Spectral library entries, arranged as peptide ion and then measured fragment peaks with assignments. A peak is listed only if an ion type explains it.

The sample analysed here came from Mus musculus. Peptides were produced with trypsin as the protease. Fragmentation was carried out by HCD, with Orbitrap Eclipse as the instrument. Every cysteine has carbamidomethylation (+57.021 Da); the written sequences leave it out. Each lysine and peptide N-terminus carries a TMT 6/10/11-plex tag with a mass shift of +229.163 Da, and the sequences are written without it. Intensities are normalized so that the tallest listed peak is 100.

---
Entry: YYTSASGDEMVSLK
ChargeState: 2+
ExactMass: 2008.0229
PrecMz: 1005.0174
mass_to_charge: [230.17, 393.23, 376.28, 365.24, 556.30, 576.39, 1075.50, 136.08, 657.34, 528.30, 744.38, 1074.49, 489.36, 1204.54, 629.35, 1203.53, 815.41, 716.38, 726.37, 260.09, 675.46, 302.10, 639.33, 787.42, 902.44, 389.13, 331.12]
abundance: [100.00, 26.73, 18.12, 16.49, 11.51, 8.21, 7.28, 7.21, 6.77, 6.34, 6.05, 5.73, 4.99, 4.85, 3.44, 3.42, 3.16, 2.88, 2.79, 2.44, 2.39, 1.75, 1.70, 1.66, 1.61, 1.59, 1.41]
ion: ["cleaved tag", "b1", "y1", "a1", "b2", "y3", "b8 M+1", "imm Y", "b3", "a2", "b4", "b8", "y2", "b9 M+1", "a3", "b9", "b5", "a4", "b4-H2O", "SGD internal", "y4", "GDE internal", "b3-H2O", "a5", "b6", "SGDE internal", "ASGD internal"]
Confidence in the match: 99%